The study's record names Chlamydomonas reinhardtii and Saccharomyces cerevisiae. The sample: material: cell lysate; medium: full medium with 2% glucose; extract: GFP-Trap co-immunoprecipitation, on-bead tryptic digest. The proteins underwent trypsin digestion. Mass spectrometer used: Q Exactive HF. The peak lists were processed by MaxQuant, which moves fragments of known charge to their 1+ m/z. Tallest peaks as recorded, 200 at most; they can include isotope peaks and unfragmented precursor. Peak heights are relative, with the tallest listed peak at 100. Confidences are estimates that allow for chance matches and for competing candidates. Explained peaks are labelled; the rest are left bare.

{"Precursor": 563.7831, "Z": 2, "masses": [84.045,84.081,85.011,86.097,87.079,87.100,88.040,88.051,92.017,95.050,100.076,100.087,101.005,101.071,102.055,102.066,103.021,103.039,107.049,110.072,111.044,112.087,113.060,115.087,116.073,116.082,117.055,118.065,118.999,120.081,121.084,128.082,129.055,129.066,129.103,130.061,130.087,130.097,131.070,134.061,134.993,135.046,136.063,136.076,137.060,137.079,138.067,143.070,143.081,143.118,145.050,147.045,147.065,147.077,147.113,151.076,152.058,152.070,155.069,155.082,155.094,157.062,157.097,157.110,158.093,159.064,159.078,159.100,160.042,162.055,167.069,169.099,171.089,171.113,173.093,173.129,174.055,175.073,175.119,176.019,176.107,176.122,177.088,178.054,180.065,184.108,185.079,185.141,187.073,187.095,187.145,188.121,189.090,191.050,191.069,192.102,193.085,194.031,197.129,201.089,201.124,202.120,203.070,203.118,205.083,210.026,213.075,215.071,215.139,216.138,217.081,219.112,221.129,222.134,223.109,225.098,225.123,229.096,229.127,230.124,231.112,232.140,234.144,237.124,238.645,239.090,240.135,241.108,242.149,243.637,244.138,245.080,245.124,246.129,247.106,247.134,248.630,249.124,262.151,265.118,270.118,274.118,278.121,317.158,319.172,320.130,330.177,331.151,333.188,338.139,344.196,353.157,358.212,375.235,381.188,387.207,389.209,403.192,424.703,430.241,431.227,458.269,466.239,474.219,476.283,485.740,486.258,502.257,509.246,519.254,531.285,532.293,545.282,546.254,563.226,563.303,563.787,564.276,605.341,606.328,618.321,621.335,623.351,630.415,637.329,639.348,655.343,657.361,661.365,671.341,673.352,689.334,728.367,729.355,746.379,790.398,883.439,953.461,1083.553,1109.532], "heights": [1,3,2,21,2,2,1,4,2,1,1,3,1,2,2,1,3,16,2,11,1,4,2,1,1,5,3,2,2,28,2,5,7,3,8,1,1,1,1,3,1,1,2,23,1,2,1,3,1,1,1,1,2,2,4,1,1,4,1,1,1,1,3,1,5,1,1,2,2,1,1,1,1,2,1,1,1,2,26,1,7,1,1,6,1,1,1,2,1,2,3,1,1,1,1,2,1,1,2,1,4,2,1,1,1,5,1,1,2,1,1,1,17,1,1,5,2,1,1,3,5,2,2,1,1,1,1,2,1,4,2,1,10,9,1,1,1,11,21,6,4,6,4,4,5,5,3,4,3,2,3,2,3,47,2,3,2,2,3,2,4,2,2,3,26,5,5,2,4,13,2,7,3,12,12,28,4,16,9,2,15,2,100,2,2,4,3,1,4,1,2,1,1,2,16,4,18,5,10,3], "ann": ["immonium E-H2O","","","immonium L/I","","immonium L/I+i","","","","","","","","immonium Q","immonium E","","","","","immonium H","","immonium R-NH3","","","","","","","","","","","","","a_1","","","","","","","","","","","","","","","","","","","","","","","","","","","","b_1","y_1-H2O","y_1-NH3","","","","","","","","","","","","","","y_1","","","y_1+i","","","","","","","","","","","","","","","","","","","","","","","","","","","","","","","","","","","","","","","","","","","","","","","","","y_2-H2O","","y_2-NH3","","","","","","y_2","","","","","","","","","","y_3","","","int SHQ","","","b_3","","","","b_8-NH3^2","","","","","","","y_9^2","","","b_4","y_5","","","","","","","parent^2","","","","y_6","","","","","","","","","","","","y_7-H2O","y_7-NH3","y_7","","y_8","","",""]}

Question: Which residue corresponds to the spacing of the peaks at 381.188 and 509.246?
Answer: Measured gap 128.058 versus residue mass 128.059: a match to glutamine (Q).

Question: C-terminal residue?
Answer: Arginine, written R.

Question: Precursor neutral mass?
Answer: The m/z less the proton mass (1.00728), all multiplied by 2, is 1125.552 Da.

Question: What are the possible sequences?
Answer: (+43.01)-LSHQVGEASR
Posterior probability: 0.85
Not ruled out: none of these (prob. 0.15)

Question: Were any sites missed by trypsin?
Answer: Count: 0.

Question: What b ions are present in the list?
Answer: b1, b3 and b4.

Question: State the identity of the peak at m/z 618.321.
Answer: m/z 618.321 represents y_6, namely the last 6 residues (VGEASR), charge 1+.

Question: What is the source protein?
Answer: Acetyl-CoA carboxylase (ACC1, Q00955, Saccharomyces cerevisiae), residues 2139 to 2148.